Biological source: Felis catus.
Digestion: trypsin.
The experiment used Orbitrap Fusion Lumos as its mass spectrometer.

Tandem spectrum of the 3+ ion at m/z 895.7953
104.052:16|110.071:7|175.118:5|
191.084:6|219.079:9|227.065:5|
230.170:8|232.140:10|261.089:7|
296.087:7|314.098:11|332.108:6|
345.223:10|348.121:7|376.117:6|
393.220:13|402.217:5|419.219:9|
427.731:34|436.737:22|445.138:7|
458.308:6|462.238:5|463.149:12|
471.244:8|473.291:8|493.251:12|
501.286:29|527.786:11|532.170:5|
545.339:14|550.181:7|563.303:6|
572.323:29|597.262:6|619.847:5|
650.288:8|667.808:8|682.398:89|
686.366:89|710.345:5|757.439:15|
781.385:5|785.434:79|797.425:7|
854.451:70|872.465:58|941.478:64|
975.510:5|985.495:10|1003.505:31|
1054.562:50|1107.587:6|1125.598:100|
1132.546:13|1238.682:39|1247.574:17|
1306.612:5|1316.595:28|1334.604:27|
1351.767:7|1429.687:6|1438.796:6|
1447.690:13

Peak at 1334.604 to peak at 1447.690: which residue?
The interval measures 113.086 and matches leucine or isoleucine (L/I), residue mass 113.084.

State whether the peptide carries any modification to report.
Yes, list a TMT 6/10/11-plex tag on the N-terminus.

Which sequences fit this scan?
[TMT6plex]-DGVANVSMEDSLIALSGDHSIIGR (prob. 99%)

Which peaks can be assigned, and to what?
175.118 y1; 232.140 y2; 345.223 y3; 458.308 y4; 545.339 y5; 682.398 y6; 797.425 y7; 854.451 y8; 427.731 y8²⁺; 941.478 y9; 471.244 y9²⁺; 1054.562 y10; 527.786 y10²⁺; 1125.598 y11; 563.303 y11²⁺; 1238.682 y12; 619.847 y12²⁺; 1351.767 y13; 1438.796 y14; 402.217 b2; 501.286 b3; 572.323 b4; 686.366 b5; 785.434 b6; 872.465 b7; 1003.505 b8; 1132.546 b9; 1247.574 b10; 1334.604 b11; 1447.690 b12; 462.238 y9-H2O²⁺; 1107.587 y11-H2O; 985.495 b8-H2O; 1316.595 b11-H2O; 1429.687 b12-H2O; 473.291 a3; 757.439 a6; 975.510 a8; 1306.612 a11; 191.084 int(SM-CO); 219.079 int(SM); 261.089 int(ME); 314.098 int(EDS-H2O); 332.108 int(EDS); 348.121 int(SME); 376.117 int(MED); 463.149 int(SMED); 104.052 M immonium; 110.071 H immonium; 230.170 whole tag

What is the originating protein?
Superoxide dismutase [Cu-Zn] (A0ABI7XFG6), residues 159 to 182; it is shared, with other genes numbering 4.

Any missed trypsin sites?
Count: 0.

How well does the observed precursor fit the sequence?
Calculated m/z: 895.7954; error: -0.1 ppm.